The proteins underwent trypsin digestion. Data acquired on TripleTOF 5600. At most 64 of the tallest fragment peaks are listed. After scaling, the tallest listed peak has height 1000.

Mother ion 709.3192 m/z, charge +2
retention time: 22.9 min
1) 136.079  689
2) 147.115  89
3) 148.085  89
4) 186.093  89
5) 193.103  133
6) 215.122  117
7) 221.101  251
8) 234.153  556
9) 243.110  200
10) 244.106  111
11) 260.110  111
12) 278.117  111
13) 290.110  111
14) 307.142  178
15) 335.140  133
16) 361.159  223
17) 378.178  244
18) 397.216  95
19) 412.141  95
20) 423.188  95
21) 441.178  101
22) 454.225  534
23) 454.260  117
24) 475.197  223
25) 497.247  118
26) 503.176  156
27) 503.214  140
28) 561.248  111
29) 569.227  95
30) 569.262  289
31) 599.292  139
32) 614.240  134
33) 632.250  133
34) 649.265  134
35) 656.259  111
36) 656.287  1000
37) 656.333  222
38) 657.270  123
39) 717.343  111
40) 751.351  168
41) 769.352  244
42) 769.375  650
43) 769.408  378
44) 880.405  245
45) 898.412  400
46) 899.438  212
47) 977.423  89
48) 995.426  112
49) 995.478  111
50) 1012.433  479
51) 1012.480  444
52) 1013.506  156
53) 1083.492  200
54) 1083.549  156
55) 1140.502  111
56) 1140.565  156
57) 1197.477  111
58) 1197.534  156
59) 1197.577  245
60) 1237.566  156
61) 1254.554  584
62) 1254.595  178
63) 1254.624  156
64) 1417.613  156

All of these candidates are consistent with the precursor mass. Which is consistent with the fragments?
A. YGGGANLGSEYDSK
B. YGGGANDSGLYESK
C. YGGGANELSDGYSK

C, YGGGANELSDGYSK. Number of matched b and y ions: 12 for A, 12 for B and 18 for C.

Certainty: confident
Annotated peaks:
147.115  y1
234.153  y2
397.216  y3
454.225  y4
569.262  y5
656.287  y6
769.375  y7
898.412  y8
1012.480  y9
1083.492  y10
1140.502  y11
1197.534  y12
599.292  y12 2+
1254.554  y13
221.101  b2
278.117  b3
335.140  b4
649.265  b7
751.351  y7-H2O
880.405  y8-H2O
995.426  y9-NH3
1237.566  y13-NH3
260.110  b3-H2O
503.176  b6-NH3
632.250  b7-NH3
193.103  a2
307.142  a4
186.093  internal AN
243.110  internal GAN
136.079  immonium Y